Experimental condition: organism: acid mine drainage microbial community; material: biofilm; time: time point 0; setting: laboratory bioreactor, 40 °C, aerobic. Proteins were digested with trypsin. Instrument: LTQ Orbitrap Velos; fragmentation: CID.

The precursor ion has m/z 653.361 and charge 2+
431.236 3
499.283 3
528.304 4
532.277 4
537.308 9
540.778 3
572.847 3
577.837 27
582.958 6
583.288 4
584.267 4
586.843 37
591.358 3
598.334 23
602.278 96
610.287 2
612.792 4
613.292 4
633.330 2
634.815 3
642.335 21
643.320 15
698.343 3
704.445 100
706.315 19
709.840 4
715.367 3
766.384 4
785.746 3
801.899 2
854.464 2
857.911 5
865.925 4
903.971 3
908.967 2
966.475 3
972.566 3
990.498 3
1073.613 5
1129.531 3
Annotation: 528.304: b10-18^2+, 537.308: b10^2+, 577.837: b11-18^2+, 584.267: y6-18, 586.843: b11^2+, 591.358: b5, 602.278: y6, 698.343: y7-17, 704.445: b6, 715.367: y7, 972.566: b9, 1073.613: b10
Top hit: ILNHILPGNTVD 85%
Modifications: none | Intensity explained: 65% | Cleavages seen: 5 of 11 | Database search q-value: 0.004 | Stretches of unproven order: I1-I5, P7-N9